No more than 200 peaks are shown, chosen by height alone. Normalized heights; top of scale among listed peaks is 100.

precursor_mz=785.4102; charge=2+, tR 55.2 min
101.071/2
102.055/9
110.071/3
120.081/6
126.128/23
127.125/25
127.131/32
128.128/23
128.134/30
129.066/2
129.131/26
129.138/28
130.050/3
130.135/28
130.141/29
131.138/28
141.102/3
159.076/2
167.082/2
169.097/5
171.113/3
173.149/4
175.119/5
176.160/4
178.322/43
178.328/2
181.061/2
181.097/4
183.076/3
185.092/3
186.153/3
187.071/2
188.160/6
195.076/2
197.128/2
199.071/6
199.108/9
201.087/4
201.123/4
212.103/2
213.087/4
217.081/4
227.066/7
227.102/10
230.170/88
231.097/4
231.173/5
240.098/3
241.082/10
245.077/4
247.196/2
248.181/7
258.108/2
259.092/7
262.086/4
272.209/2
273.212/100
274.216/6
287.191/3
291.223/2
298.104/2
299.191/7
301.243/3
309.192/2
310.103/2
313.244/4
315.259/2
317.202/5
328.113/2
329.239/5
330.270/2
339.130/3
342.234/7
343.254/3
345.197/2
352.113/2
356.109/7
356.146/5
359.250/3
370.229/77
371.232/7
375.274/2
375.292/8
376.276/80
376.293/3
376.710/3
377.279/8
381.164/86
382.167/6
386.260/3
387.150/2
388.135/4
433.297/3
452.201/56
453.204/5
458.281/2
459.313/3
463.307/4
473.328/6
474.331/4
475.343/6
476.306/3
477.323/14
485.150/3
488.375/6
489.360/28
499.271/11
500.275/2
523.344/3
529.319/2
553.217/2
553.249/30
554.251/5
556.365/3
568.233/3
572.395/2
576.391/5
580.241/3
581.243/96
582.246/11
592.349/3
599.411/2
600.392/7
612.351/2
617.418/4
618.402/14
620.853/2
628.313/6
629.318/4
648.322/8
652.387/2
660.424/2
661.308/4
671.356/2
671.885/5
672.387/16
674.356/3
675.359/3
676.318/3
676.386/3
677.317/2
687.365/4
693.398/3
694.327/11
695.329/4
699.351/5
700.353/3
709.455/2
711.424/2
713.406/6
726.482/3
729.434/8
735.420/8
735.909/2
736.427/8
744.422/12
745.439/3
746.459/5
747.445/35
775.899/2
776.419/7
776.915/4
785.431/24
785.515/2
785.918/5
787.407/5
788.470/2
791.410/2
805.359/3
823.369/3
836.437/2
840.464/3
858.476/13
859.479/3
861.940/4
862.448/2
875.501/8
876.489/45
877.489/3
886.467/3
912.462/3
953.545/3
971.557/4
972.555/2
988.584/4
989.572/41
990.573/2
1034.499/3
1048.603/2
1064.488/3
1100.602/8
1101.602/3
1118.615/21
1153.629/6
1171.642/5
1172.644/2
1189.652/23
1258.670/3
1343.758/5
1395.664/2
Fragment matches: y1 376.276, y2 489.360, y3 618.402, y4 747.445, y5 876.489, y6 989.572, y7 1118.615, y8 1189.652, b1 381.164, b2 452.201, b3 581.243, b4 694.327, b5 823.369, y1-NH3 359.250, y3-H2O 600.392, y4-H2O 729.434, y5-H2O 858.476, y6-H2O 971.557, y7-H2O 1100.602, y8-H2O 1171.642, b4-H2O 676.318, b5-H2O 805.359, a3 553.249, int. AE-H2O 183.076, int. AE 201.087, int. EE-CO 231.097, int. EE-H2O 241.082, int. EE 259.092, int. EEE 388.135, imm. E 102.055, whole tag 230.170, tag reporter 126.128, tag reporter 127.125, tag reporter 127.131, tag reporter 128.128, tag reporter 128.134, tag reporter 129.131, tag reporter 129.138, tag reporter 130.135, tag reporter 130.141, tag reporter 131.138, whole tag 13C 231.173, y1 13C 377.279, b1 13C 382.167, b2 13C 453.204, a3 13C 554.251, b3 13C 582.246, b4-H2O 13C 677.317, b4 13C 695.329, y5-H2O 13C 859.479, y5 13C 877.489, y6-H2O 13C 972.555, y6 13C 990.573, y7-H2O 13C 1101.602, y8-H2O 13C 1172.644
ID: [TMT6plex]-C[Trioxidation]AELEEELK[TMT6plex]
Chance of being right: 90%
Modified residues: a TMT 6/10/11-plex tag on the N-terminus, trioxidation on C1 and a TMT 6/10/11-plex tag on K9
Calculated mass: 1568.8009 Da
Precursor mass error: +3.1 ppm
Backbone bonds with an ion: 8 of 8
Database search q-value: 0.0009
Protein match: Tropomyosin alpha-1 chain (Tpm1, P58771)
Organism: Mus musculus
Neutral mass: 1568.806 Da
Residues whose order the peaks leave open: none

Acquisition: The origin of the sample is Mus musculus. Experimental condition: strain: C57BL/6J; material: quadriceps muscle; extract: TiO2 phosphopeptide enrichment (acetyl-lysine flow-through); sex: male; mixed groups: young, aged, aged + Corylin, pooled reference. The protease here was trypsin. Note that the instrument was Orbitrap Fusion Lumos.